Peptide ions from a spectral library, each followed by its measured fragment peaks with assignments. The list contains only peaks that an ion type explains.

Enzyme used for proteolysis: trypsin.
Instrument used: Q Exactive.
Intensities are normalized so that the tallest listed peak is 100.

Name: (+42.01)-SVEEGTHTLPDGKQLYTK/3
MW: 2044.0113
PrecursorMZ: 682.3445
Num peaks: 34
129.102 100 y1-H2O
130.050 10 b1
130.087 24 y1-NH3
136.076 26 Y immonium
147.113 32 y1
186.123 14 int. GK
201.123 28 a2
211.107 96 b2-H2O
213.087 20 int. PD
229.118 68 b2
230.151 11 y2-H2O
231.097 17 int. EE-CO
239.114 27 int. TH
241.082 12 int. EE-H2O
248.160 43 y2
259.092 13 int. EE
270.108 12 int. PDG
358.161 20 b3
397.181 15 int. GTHT
398.203 12 int. PDGK
411.225 31 y3
419.246 18 y7^2
524.308 23 y4
525.290 16 y9^2
526.218 14 b5-H2O
652.369 22 y5
837.486 25 y7
865.372 13 b8-H2O
883.376 10 b8
952.509 11 y8
1031.551 11 y9-H2O
1049.563 74 y9
1162.644 14 y10
1263.698 11 y11
Probability: 99%

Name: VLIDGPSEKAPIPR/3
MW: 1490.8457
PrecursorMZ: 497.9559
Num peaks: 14
175.119 55 y1
185.165 100 a2
213.160 32 b2
255.144 20 y2-NH3
482.308 62 y4
526.294 44 y10^2
553.347 61 y5
583.812 20 y11^2
640.354 10 y12^2
681.446 40 y6
810.487 20 y7
897.513 21 y8
1051.595 12 y10
1166.620 11 y11
Probability: 99%